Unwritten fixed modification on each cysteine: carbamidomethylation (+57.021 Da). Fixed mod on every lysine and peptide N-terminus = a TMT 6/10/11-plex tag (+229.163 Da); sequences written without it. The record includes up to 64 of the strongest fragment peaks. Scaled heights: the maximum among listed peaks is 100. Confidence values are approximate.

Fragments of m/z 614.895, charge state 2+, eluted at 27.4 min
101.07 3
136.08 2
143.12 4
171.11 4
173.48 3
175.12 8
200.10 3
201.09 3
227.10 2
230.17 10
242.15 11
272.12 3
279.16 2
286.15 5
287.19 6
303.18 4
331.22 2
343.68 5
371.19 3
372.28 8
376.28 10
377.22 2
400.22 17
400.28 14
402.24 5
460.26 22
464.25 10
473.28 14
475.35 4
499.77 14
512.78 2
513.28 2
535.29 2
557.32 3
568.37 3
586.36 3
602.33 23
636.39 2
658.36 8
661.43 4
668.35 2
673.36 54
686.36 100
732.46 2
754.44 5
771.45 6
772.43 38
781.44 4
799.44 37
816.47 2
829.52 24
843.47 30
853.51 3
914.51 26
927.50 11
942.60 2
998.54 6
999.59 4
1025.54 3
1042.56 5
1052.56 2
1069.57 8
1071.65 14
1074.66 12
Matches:
1. GLPAWVK - 90%
Mods: only the fixed ones | Theoretical neutral mass: 1227.7745 Da | Intensity explained: 13% | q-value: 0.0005 | Organism: Chlamydomonas reinhardtii | Order not fixed by the main ion series: none
Annotated peaks: 376.28 is y1 | 475.35 is y2 | 661.43 is y3 | 732.46 is y4 | 829.52 is y5 | 942.60 is y6 | 287.19 is b1 | 400.28 is b2 | 568.37 is b4 | 853.51 is b6 | 372.28 is a2 | 230.17 is whole tag
Looks chimeric with: TEPELQAAVAEAVQR (3+, m/z 614.34): 175.12 is y1 | 303.18 is y2 | 402.24 is y3 | 460.26 is b2 | 473.28 is y4 | 557.32 is b3 | 602.33 is y5 | 673.36 is y6 | 686.36 is b4 | 772.43 is y7 | 799.44 is b5 | 843.47 is y8 | 914.51 is y9 | 927.50 is b6 | 998.54 is b7 | 1042.56 is y10 | 1069.57 is b8

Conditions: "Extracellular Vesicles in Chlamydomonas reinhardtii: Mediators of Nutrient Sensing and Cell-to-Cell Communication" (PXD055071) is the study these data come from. Organism: Chlamydomonas reinhardtii. Sample conditions: material: extracellular vesicles from culture medium. Protease used: trypsin. Precursors were fragmented using HCD; instrument: Orbitrap Fusion.